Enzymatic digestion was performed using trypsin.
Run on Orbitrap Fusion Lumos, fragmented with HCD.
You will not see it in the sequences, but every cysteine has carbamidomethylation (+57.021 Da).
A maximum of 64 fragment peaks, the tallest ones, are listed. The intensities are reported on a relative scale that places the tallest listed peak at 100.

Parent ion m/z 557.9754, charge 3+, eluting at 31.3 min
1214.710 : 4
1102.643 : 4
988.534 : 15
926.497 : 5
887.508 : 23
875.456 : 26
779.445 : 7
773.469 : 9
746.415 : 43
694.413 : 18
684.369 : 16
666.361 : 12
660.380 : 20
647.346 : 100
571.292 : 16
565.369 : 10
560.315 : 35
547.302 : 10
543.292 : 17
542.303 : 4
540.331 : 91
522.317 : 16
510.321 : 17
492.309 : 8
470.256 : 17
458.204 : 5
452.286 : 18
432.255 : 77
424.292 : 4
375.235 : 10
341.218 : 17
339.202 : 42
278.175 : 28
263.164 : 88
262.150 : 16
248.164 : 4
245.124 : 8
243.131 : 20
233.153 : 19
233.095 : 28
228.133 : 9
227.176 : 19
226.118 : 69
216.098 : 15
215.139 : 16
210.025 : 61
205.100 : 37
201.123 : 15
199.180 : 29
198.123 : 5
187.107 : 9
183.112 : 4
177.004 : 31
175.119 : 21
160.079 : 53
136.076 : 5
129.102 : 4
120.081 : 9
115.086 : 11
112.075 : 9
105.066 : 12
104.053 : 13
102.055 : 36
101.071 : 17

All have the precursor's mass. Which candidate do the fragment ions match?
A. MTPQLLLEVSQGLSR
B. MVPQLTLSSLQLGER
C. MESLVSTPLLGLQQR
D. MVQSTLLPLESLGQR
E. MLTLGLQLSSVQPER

Option A. Matched b and y ions: 15 for A, 1 for B, 1 for C, 2 for D and 1 for E.

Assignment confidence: secure, 99%
Annotation: 101.07 Imm-Q | 102.06 Imm-E | 104.05 Imm-M | 175.12 y1 | 205.10 a2 | 233.10 b2 | 245.12 y2-NH3 | 262.15 y2 | 339.20 int(PQL) | 375.24 y3 | 432.26 y4 | 452.29 int(PQLL) | 458.20 b4 | 542.30 y5-H2O | 543.29 y5-NH3 | 560.32 y5 | 565.37 int(PQLLL) | 571.29 b5 | 647.35 y6 | 666.36 b6-H2O | 684.37 b6 | 694.41 int(PQLLLE) | 746.42 y7 | 779.45 b7-H2O | 875.46 y8 | 926.50 b8 | 988.53 y9 | 1214.71 y11